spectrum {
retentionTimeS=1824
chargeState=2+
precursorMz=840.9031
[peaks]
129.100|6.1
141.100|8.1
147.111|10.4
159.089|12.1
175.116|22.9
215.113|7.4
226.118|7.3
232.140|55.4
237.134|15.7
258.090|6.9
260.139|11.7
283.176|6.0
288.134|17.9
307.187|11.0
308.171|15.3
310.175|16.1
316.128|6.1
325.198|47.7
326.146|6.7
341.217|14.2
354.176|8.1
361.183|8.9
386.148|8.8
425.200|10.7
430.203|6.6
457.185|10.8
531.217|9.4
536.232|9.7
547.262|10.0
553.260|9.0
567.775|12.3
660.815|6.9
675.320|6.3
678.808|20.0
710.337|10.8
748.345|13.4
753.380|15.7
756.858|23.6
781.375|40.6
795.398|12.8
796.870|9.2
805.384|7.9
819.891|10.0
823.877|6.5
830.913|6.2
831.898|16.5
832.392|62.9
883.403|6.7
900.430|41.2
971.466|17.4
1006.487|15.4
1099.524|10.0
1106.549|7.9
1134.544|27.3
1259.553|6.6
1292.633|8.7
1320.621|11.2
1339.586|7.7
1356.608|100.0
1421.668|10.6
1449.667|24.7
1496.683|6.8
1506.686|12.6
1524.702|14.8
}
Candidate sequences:
1. APRPC[Carbamidomethyl]QAPQQWEGR | 0.99
Formula: C71H109N25O21S
Theoretical neutral mass: 1679.7951 Da
From protein: Mammalian ependymin-related protein 1 (EPDR1, Q9UM22)
Protein positions: 38-51
Precursor neutral mass: 1679.792 Da
Peaks accounted for: 141.100 (a2), 159.089 (imm(W)), 175.116 (y1), 215.113 (y2-17), 226.118 (int PQ), 232.140 (y2), 258.090 (int PC[Carbamidomethyl]), 288.134 (int WE-28), 307.187 (b3-18), 308.171 (b3-17), 316.128 (int WE), 325.198 (b3), 354.176 (int PQQ), 361.183 (y3), 386.148 (int PC[Carbamidomethyl]Q), 457.185 (int PC[Carbamidomethyl]QA), 547.262 (y4), 567.775 (b10^2+), 660.815 (b11^2+), 675.320 (y5), 678.808 (y11^2+), 710.337 (b6), 748.345 (y12-17^2+), 753.380 (a7), 756.858 (y12^2+), 781.375 (b7), 796.870 (y13-17^2+), 805.384 (y13^2+), 831.898 (precursor-18^2+), 832.392 (precursor-17^2+), 883.403 (y7-17), 900.430 (y7), 971.466 (y8), 1006.487 (b9), 1099.524 (y9), 1106.549 (a10), 1134.544 (b10), 1259.553 (y10), 1292.633 (a11), 1320.621 (b11), 1339.586 (y11-17), 1356.608 (y11), 1421.668 (a12), 1449.667 (b12), 1506.686 (b13)

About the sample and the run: This sample is of Homo sapiens origin. Conditions of this sample: clinical group: histologically normal; time: adult; material: spinal cord; extract: basic reversed-phase peptide fractionation; method: basic reversed-phase fractionation, LTQ Orbitrap Elite; fraction: 21. Fragmentation mode: HCD.